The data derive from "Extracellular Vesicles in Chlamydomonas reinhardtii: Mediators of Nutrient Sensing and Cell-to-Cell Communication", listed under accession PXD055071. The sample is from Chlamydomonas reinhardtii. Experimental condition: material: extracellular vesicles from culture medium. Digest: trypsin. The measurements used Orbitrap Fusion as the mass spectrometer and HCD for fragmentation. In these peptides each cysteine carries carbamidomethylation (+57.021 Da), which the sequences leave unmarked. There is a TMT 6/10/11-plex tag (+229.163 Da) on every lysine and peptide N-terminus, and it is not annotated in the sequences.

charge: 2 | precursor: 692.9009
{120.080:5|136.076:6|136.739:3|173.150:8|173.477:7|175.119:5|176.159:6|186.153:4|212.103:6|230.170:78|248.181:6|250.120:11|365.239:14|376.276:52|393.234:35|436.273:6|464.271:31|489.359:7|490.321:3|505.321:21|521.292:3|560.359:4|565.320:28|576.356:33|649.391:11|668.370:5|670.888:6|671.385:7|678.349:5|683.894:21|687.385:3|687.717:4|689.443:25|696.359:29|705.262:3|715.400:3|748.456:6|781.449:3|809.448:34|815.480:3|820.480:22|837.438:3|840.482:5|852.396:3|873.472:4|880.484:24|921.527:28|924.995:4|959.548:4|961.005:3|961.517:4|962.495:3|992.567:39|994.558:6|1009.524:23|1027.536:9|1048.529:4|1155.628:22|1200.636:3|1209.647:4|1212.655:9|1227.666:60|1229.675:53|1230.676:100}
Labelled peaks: 376.28 y1 | 505.32 y2 | 576.36 y3 | 689.44 y4 | 820.48 y5 | 921.53 y6 | 992.57 y7 | 393.23 b1 | 464.27 b2 | 565.32 b3 | 696.36 b4 | 809.45 b5 | 880.48 b6 | 1009.52 b7 | 678.35 b4-H2O | 365.24 a1 | 436.27 a2 | 668.37 a4 | 781.45 a5 | 683.89 precursor-H2O²⁺ | 136.08 imm. Y | 230.17 intact tag
Shortlist:
#1 YATMLAEK [0.99]
Calculated monoisotopic mass: 1383.7838 Da; Precursor error: +2.5 ppm; Bonds covered: 7 of 7; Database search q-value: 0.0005; Protein: phosphoenolpyruvate carboxykinase (ATP) (CHLRE_02g141400v5, A8J0N7); Position in protein: 464-471; Species: Chlamydomonas reinhardtii; Observed mass: 1383.787 Da; Stretches of unproven order: none